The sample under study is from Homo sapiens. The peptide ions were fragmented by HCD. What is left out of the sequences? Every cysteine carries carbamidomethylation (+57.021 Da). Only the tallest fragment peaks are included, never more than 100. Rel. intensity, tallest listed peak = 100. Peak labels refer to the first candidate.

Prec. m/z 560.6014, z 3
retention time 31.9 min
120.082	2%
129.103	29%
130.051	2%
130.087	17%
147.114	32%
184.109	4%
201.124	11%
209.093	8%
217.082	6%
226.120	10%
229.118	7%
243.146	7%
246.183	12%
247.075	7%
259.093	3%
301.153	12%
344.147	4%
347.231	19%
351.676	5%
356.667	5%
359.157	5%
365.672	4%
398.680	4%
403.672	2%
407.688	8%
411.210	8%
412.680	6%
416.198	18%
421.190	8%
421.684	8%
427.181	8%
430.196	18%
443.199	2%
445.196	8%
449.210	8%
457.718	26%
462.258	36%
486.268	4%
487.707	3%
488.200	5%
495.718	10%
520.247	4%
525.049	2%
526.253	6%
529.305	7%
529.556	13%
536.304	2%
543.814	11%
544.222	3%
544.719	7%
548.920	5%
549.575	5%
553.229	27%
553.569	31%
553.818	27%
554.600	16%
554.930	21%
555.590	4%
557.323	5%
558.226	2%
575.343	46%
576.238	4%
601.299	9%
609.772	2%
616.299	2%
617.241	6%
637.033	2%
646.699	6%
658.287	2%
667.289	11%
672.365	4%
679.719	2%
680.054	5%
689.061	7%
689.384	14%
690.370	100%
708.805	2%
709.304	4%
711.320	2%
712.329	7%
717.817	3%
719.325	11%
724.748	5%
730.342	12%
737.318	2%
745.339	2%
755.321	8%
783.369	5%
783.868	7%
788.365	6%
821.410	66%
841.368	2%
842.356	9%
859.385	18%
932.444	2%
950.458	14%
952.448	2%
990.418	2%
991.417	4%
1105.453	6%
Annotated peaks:
mz,ion
147.114,y1
246.183,y2
347.231,y3
462.258,y4
575.343,y5
690.370,y6
821.410,y7
411.210,y7^2
950.458,y8
719.325,y12^2
783.369,y13^2
243.146,b2
486.268,b4
601.299,b5
301.153,b5^2
730.342,b6
365.672,b6^2
859.385,b7
430.196,b7^2
990.418,b8
495.718,b8^2
1105.453,b9
553.229,b9^2
609.772,b10^2
667.289,b11^2
717.817,b12^2
129.103,y1-H2O
130.087,y1-NH3
672.365,y6-H2O
932.444,y8-H2O
226.120,b2-NH3
712.329,b6-H2O
356.667,b6-H2O^2
841.368,b7-H2O
842.356,b7-NH3
421.190,b7-H2O^2
421.684,b7-NH3^2
544.222,b9-H2O^2
544.719,b9-NH3^2
658.287,b11-H2O^2
708.805,b12-H2O^2
709.304,b12-NH3^2
554.600,prec-H2O^3
554.930,prec-NH3^3
201.124,int. TV
217.082,int. DT
229.118,int. DI
247.075,int. MD
259.093,int. EE
344.147,int. DID
359.157,int. KDD
445.196,int. DIDT
488.200,int. KDDE
783.868,y13^2+i
Candidate: NKKDDEEMDIDTVK
Match probability: 99%
Modified residues: none | Precursor error: +6.2 ppm | Bonds covered: 12 of 13 | Source protein: Snurportin-1 (SNUPN, O95149) | Position in protein: 79-92 | Taxon: Homo sapiens | Measured neutral mass: 1678.782 Da | Order not fixed by the main ion series: K3-D4